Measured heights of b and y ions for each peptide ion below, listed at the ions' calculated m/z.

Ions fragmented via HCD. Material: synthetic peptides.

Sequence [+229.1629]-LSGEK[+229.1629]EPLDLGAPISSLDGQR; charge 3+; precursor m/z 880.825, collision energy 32
(175.119,100) y1
(343.254,110) b1
(360.199,689) y3
(430.286,40) b2
(475.226,20) y4
(486.759,60) y9^2
(487.308,60) b3
(551.829,390) b6^2
(588.310,10) y5
(600.355,50) b7^2
(616.350,50) b4
(656.897,150) b8^2
(675.342,30) y6
(714.411,999) b9^2
(762.374,100) y7
(770.953,170) b10^2
(799.464,260) b11^2
(834.982,460) b12^2
(883.509,30) b13^2
(940.051,50) b14^2
(972.511,300) y9
(983.567,20) b15^2
(1013.063,30) y17^2
(1043.548,40) y10
(1100.569,120) y11
(1102.651,50) b6
(1106.095,10) y19^2
(1141.138,110) b18^2
(1149.611,50) y20^2
(1213.654,210) y12
(1233.678,30) b20^2
(1328.680,50) y13
(1427.815,20) b9
(1538.817,70) y15
(1668.957,30) b12

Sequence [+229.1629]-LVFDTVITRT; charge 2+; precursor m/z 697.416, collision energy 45
(120.066,20) y1
(276.167,200) y2
(343.254,999) b1
(377.214,90) y3
(442.323,599) b2
(490.298,60) y4
(589.367,609) y5
(690.414,410) y6
(704.418,949) b4
(805.466,549) b5
(904.534,140) b6
(952.510,70) y8
(1017.618,30) b7
(1051.578,60) y9

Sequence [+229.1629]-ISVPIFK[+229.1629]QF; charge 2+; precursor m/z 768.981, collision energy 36
(343.254,290) b1
(430.286,619) b2
(504.808,20) y6^2
(529.355,519) b3
(622.413,170) b7^2
(626.407,40) b4
(651.403,190) y3
(686.442,120) b8^2
(739.492,130) b5
(798.471,230) y4
(886.560,70) b6
(911.555,50) y5
(1008.608,999) y6
(1107.676,100) y7
(1194.708,290) y8

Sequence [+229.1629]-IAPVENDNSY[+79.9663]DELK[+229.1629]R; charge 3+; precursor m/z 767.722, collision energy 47
(175.119,529) y1
(266.692,30) y2^2
(323.234,80) y3^2
(343.254,979) b1
(387.755,210) y4^2
(414.291,999) b2
(445.269,20) y5^2
(511.344,100) b3
(532.377,50) y2
(610.300,30) y7^2
(610.413,230) b4
(645.461,50) y3
(667.321,60) y8^2
(739.455,130) b5
(774.503,110) y4
(853.498,20) b6
(889.530,20) y5
(968.525,40) b7
(1082.568,20) b8
(1219.592,20) y7
(1448.662,20) y9

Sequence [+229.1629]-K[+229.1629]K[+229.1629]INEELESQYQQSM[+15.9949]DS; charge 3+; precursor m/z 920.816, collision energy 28
(221.077,30) y2
(368.112,290) y3
(455.144,400) y4
(472.847,20) b2^2
(529.389,40) b3^2
(583.203,210) y5
(586.410,50) b4^2
(587.428,20) b1
(650.931,80) b5^2
(711.261,110) y6
(715.453,170) b6^2
(771.995,210) b7^2
(836.516,599) b8^2
(874.325,70) y7
(880.032,200) b9^2
(944.061,869) b10^2
(1025.593,849) b11^2
(1089.622,999) b12^2
(1153.652,839) b13^2
(1197.168,210) b14^2

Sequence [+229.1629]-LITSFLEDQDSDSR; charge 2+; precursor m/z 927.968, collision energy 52
(175.119,340) y1
(262.151,999) y2
(343.254,579) b1
(377.178,20) y3
(456.338,150) b2
(464.210,70) y4
(557.386,90) b3
(644.418,80) b4
(707.295,20) y6
(791.486,20) b5

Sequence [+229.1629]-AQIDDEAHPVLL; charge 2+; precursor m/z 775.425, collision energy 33
(245.186,210) y2
(301.207,60) b1
(344.254,20) y3
(429.266,70) b2
(441.307,470) y4
(542.350,40) b3
(555.275,999) b8^2
(578.366,40) y5
(603.801,330) b9^2
(649.403,30) y6
(653.335,729) b10^2
(657.377,170) b4
(709.878,430) b11^2
(772.404,240) b5
(778.446,20) y7
(893.473,10) y8
(901.446,270) b6
(972.484,849) b7
(1109.542,450) b8

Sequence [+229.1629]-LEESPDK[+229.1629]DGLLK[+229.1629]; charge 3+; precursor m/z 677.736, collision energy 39
(343.254,539) b1
(376.276,799) y1
(472.297,450) b2
(489.360,350) y2
(566.379,999) y6^2
(601.339,430) b3
(602.444,80) y3
(623.892,20) y7^2
(629.358,70) b7^2
(659.465,829) y4
(672.419,310) y8^2
(686.872,609) b8^2
(688.371,310) b4
(715.382,130) b9^2
(715.935,200) y9^2
(771.924,180) b10^2
(774.492,140) y5
(780.456,110) y10^2
(828.466,120) b11^2
(844.977,160) y11^2
(900.451,380) b6
(1131.750,20) y6
(1343.830,10) y8